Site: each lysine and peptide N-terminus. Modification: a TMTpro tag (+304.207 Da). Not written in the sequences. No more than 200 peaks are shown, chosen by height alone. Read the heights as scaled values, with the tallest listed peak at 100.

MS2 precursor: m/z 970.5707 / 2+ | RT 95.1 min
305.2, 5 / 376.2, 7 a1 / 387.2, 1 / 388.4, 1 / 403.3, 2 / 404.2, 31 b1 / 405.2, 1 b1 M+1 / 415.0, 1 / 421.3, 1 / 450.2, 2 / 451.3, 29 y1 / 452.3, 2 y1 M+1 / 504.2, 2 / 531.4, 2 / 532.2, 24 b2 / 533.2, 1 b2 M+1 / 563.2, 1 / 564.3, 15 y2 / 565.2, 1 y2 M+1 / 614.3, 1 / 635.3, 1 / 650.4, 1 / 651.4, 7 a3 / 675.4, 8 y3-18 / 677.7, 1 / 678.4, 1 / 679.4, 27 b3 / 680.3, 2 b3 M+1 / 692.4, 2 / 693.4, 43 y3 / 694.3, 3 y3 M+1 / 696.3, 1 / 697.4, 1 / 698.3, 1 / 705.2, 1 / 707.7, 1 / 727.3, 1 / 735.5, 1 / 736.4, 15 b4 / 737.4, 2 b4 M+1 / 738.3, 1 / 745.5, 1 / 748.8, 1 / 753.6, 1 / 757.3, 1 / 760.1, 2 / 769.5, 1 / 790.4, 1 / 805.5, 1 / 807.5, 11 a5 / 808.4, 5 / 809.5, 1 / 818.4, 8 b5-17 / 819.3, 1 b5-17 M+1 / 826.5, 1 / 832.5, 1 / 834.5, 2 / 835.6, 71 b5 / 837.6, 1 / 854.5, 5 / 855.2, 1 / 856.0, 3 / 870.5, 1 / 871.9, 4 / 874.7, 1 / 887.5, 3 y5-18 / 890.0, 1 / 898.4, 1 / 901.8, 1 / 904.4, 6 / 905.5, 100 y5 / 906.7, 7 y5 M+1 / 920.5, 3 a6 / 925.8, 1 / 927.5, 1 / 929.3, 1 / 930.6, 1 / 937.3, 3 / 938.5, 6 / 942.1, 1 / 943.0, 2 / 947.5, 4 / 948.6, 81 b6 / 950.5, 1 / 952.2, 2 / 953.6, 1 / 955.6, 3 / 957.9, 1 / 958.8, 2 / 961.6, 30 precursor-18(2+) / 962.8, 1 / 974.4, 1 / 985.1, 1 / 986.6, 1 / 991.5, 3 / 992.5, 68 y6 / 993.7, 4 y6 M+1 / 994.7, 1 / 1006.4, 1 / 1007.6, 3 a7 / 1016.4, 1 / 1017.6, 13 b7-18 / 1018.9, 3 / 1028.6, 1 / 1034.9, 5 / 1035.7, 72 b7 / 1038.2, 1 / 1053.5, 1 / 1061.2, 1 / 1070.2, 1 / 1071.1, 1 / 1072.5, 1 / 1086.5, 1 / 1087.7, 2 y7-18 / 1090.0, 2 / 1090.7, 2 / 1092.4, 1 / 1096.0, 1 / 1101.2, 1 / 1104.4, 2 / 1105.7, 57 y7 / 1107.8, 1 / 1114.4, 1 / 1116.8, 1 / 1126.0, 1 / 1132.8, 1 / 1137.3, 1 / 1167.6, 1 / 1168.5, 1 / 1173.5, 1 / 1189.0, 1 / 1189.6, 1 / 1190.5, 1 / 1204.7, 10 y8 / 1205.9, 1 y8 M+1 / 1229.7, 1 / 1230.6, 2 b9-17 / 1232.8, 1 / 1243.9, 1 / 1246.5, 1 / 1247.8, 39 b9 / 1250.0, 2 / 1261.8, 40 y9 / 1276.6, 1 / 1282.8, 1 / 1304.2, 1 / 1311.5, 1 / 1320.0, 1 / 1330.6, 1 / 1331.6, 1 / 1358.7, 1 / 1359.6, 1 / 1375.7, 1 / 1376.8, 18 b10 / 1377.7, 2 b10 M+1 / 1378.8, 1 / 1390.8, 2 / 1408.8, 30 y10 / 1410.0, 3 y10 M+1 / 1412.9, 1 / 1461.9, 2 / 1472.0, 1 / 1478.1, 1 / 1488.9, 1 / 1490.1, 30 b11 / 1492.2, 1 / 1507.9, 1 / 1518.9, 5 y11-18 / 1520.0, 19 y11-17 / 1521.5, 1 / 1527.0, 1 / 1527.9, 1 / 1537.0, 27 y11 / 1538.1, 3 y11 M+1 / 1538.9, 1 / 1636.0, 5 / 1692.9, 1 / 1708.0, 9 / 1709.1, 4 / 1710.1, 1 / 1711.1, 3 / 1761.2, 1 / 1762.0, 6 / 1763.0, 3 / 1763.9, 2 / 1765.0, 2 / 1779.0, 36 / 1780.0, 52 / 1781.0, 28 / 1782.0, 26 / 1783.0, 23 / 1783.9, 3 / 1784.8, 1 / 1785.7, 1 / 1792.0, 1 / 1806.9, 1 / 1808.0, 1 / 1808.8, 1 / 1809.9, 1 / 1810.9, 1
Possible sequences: {"VQFGVLSPDELK": "99%"}
PTMs: only the fixed ones
Matched intensity: 72%
Cleavages seen: 10 of 11
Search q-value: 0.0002
From protein: DNA-directed RNA polymerase II subunit RPB1 (Polr2a, P08775)
Position in protein: 21-32
Measured neutral mass: 1939.127 Da
Order not shown by the fragments: P8-D9

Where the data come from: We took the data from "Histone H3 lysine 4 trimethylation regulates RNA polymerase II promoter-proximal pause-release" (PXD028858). The sample was prepared from Mus musculus. The sample: strain: E14 embryonic stem cells, DPY30-mAID; material: cells; extract: immunoprecipitate; mixed conditions: vehicle (DMSO) 0 h and auxin 8 h; anti-RNA polymerase II and IgG control pull-downs. The proteins had been digested by trypsin. Fragmentation: CID; instrument: Orbitrap Fusion Lumos. MS2 resolution: low (0.5 m/z tolerance).